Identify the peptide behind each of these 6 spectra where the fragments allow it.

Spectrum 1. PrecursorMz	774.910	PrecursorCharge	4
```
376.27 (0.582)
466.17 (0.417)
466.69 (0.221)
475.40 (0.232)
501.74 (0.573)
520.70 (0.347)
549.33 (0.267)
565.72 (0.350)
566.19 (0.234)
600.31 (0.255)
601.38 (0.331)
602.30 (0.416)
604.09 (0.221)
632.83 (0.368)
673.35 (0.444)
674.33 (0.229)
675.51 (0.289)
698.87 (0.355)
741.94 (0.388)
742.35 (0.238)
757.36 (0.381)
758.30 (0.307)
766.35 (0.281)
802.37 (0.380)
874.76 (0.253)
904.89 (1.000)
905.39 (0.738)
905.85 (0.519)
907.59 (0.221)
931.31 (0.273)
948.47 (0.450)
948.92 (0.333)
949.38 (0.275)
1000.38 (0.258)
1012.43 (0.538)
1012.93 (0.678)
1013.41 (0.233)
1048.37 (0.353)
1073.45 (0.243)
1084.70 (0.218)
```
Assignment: [+229.1629]-GDVTAEEAAGASPAK[+229.1629]AN[+0.9840]GQENGHVK[+229.1629] [fairly high, 90%]
Share of listed intensity explained: 47%
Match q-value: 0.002
Protein match: MARCKS-related protein (MARCKSL1, P49006)
Ions assigned:
376.27,y(1)
475.40,y(2)
549.33,y(8) 2+
602.30,b(4)
632.83,y(14) 3+
673.35,b(5)
674.33,b(5) M+1
675.51,y(16) 3+
802.37,b(6)
874.76,b(23) 3+
904.89,y(13) 2+
907.59,b(15) 2+
931.31,b(7)
948.47,y(14) 2+
1000.38,b(17) 2+
1012.93,y(16) 2+
1048.37,y(17) 2+
1073.45,b(9)

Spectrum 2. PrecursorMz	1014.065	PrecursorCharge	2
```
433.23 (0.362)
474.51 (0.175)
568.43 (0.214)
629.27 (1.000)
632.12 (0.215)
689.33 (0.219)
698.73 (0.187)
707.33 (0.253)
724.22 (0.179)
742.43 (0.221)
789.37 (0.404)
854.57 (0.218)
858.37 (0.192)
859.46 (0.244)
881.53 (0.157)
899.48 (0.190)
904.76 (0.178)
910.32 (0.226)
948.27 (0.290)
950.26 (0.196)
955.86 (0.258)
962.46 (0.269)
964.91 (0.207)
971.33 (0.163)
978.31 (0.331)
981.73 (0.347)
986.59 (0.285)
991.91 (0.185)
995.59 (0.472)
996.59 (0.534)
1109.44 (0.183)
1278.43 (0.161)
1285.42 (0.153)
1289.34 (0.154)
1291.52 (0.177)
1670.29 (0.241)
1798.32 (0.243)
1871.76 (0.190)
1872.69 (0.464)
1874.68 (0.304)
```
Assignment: [+229.1629]-K[+229.1629]TTQSGQMSGEGK[+229.1629] as its M+1 isotope [low, 40%]
Ions assigned:
433.23,y(2)
474.51,y(7)-H2O 2+
689.33,y(5)-NH3
789.37,b(3)
899.48,b(4)-H2O
986.59,b(5)-H2O
1109.44,y(9)

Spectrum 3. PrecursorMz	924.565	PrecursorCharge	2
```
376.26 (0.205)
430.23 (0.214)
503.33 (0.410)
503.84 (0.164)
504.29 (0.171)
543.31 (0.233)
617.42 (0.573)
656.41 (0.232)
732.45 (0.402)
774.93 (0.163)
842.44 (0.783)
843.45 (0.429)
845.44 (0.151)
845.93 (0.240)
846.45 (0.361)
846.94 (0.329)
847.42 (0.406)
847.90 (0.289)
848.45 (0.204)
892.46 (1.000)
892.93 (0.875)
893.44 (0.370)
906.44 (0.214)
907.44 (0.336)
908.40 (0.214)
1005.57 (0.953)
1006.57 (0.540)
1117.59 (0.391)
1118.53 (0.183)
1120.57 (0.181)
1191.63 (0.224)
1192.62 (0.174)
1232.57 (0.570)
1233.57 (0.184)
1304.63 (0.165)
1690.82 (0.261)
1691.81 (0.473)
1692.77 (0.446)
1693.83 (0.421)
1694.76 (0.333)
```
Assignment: [+229.1629]-AEIIADK[+229.1629]QSGK[+229.1629] as its M+1 isotope [high, 99%]
Share of listed intensity explained: 33%
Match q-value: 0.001
Ions assigned:
376.26,y(1)
430.23,b(2)
503.33,y(5) 2+
543.31,b(3)
656.41,b(4)
842.44,b(6)
843.45,b(6) M+1
1005.57,y(5)
1006.57,y(5) M+1
1120.57,y(6)
1191.63,y(7)
1192.62,y(7) M+1
1304.63,y(8)

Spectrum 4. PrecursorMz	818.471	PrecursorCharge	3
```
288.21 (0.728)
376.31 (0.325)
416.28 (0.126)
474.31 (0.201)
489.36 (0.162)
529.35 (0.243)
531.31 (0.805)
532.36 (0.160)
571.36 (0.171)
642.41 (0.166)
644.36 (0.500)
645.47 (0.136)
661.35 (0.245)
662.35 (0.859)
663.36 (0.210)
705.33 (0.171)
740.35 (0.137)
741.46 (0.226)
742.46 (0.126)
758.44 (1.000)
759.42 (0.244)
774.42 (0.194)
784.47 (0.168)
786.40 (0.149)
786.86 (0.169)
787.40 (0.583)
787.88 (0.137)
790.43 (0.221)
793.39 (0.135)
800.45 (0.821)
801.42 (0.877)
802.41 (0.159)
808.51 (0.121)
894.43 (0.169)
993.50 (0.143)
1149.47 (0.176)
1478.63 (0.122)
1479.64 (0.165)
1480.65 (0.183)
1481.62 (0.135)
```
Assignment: [+229.1629]-DADASK[+229.1629]AVEIVTSTSAAK[+229.1629] as its M+2 isotope [medium, 75%]
Ions assigned:
376.31,y(1)
416.28,b(2)
531.31,b(3)
532.36,b(3) M+1
661.35,a(5)
793.39,y(6)
894.43,y(7)
993.50,y(8)

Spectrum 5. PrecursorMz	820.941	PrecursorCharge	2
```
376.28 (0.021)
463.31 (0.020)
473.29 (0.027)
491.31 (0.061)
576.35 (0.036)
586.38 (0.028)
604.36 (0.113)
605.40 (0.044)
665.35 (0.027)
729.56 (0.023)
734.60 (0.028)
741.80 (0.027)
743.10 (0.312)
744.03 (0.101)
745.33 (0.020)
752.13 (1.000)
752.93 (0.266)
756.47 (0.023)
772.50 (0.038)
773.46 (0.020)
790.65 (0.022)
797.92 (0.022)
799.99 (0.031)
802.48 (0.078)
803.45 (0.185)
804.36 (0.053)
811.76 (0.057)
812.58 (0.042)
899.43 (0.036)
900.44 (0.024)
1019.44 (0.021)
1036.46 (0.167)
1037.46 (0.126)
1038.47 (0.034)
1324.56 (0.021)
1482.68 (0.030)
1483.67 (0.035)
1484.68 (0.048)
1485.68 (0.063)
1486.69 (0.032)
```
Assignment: [+229.1629]-SSSLPASQNNLRH as its M+1 isotope [medium, 75%]
Ions assigned:
376.28,a(2)
463.31,a(3)
473.29,b(3)-H2O
491.31,b(3)
576.35,a(4)
586.38,b(4)-H2O
604.36,b(4)
605.40,b(4) M+1
743.10,b(12) 2+
772.50,b(6)
773.46,b(6) M+1
1019.44,y(9)-NH3
1036.46,y(9)
1037.46,y(9) M+1
1484.68,b(12)

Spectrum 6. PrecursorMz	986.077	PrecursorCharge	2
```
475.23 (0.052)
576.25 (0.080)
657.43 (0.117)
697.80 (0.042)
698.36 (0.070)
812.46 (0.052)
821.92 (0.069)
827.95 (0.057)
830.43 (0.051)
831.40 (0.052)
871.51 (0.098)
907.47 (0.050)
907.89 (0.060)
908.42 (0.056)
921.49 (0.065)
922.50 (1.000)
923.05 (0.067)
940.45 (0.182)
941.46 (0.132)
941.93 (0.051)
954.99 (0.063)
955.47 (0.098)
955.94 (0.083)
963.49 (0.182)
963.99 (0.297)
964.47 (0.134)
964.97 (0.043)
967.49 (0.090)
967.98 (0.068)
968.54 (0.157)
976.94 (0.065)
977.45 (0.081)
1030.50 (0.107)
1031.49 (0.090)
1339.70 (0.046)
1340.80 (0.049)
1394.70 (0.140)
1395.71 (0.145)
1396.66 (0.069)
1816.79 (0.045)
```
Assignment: [+229.1629]-SGTTPK[+229.1629]PVINSTPGR as its M+1 isotope [medium, 75%]
Ions assigned:
475.23,b(3)
576.25,b(4)
697.80,y(11) 2+
922.50,y(9)-H2O
940.45,y(9)
941.46,y(9) M+1
977.45,precursor-NH3 2+
1030.50,b(6)
1339.70,b(9)
1394.70,y(11)
1395.71,y(11) M+1

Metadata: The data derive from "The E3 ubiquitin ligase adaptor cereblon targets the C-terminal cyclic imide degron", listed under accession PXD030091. Organisms in this study: Homo sapiens and Bos taurus. The study maps C-terminal cyclic imide post-translational modifications in proteins and tests whether the E3 ligase adaptor cereblon recognises them as degrons. Proteomes of tissues (red blood cells, bovine lens) and human cell lines were profiled by TMT-labelled quantitative proteomics to see how cereblon regulates these modifications globally. Sample details: strain: HEK293T; material: cells. Digestion enzyme: trypsin. Note that the data were acquired on Orbitrap Fusion Lumos with CID fragmentation. Low-resolution MS/MS; allow 0.5 m/z on fragment masses.